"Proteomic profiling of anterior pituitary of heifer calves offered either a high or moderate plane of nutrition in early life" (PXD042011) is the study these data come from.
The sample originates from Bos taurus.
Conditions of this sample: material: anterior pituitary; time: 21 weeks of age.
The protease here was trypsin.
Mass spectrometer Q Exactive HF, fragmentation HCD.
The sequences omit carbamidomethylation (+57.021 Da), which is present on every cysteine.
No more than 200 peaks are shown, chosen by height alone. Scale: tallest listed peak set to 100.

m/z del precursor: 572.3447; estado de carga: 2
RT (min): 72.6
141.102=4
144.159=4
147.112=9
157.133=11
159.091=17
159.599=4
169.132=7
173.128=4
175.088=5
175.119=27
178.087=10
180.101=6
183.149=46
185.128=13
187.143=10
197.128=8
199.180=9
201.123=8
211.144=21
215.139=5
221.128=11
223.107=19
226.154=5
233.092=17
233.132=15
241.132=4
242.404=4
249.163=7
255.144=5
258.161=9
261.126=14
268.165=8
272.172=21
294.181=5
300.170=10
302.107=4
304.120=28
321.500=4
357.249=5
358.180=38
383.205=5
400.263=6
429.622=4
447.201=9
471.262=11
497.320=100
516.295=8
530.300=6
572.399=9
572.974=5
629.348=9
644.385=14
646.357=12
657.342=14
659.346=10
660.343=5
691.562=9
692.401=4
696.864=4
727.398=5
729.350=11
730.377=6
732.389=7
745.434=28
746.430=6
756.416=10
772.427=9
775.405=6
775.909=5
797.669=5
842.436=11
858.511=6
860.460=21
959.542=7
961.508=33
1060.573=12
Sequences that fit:
1) ALTLVAMSPLK, 0.90
Chemical formula: C52H94N12O14S; Monoisotopic mass: 1142.6733 Da; Cleavages seen: 5 of 10; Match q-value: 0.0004; Source protein: Cullin associated and neddylation dissociated 2 (putative) (CAND2, E1BNE2); Taxon: Bos taurus
What each peak is: {"147.112": "y1", "157.133": "a2", "185.128": "b2", "268.165": "b3-H2O", "357.249": "y3", "646.357": "y6", "858.511": "y8"}